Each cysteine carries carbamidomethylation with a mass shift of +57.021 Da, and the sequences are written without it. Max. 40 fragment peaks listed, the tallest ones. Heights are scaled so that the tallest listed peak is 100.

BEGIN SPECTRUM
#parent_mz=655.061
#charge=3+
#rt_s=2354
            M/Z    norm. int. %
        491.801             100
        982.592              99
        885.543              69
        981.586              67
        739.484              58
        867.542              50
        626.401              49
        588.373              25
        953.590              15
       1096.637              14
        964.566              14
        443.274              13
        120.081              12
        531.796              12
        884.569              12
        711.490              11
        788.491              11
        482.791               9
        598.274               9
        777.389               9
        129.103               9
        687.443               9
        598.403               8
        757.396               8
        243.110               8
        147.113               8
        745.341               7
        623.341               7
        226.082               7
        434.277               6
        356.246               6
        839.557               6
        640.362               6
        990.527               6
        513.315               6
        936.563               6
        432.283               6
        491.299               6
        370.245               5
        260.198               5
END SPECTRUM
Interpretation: (ac)-KRVSLLQNPPTVGVATLK
Chance of being right: 98%
Elemental formula: C88H155N25O25
Calculated mass: 1962.1626 Da
Intensity explained: 85%
Bond coverage: 12 of 17
Organism: Homo sapiens
Residues the ladder does not order: K1-S4, G13-V14, A15-T16
Assigned peaks: y10^2+ = 491.801; y10 = 982.592; y9 = 885.543; b8 = 981.586; b6 = 739.484; b7 = 867.542; b5 = 626.401; y6 = 588.373; a8 = 953.590; y11 = 1096.637; b8-17 = 964.566; y9^2+ = 443.274; a6 = 711.490; y8 = 788.491; y1-18 = 129.103; y7 = 687.443; a5 = 598.403; int QN = 243.110; y1 = 147.113; b7^2+ = 434.277; b4 = 513.315; y4 = 432.283; b8^2+ = 491.299; b6^2+ = 370.245; y2 = 260.198

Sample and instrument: Organism of origin: Homo sapiens. These are HCD spectra.